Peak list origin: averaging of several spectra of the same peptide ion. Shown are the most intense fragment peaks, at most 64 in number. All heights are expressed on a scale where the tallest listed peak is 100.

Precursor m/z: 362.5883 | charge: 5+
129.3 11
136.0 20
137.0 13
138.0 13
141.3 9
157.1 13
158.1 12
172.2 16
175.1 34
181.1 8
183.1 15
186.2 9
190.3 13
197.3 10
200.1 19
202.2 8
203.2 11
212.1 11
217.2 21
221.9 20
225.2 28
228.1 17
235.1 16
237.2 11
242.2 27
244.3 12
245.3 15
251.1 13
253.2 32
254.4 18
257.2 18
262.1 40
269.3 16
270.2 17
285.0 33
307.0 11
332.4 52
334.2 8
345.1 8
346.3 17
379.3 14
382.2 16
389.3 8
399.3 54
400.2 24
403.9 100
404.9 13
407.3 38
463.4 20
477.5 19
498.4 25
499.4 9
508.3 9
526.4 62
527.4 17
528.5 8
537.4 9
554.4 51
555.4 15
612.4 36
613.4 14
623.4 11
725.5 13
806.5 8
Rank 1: RIHFHDFMLNVHSR, 99%
Modified residues: none
Formula: C81H121N27O19S
Share of listed intensity explained: 46%
Ion assignments: 157.1 = y1-H2O, 175.1 = y1, 200.1 = y3++, 242.2 = a2, 262.1 = y2, 270.2 = b2, 346.3 = b5++, 379.3 = a3, 382.2 = y3-NH3, 389.3 = b3-H2O, 399.3 = y3, 403.9 = b6++, 407.3 = b3, 477.5 = b7++, 498.4 = y4, 499.4 = y4 isotope, 554.4 = b4, 555.4 = b4 isotope, 612.4 = y5, 613.4 = y5 isotope, 725.5 = y6, 806.5 = b6

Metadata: The origin of the sample is Zea mays. Fragmentation mode: HCD. The fragment scans are low resolution (about ±0.5 m/z).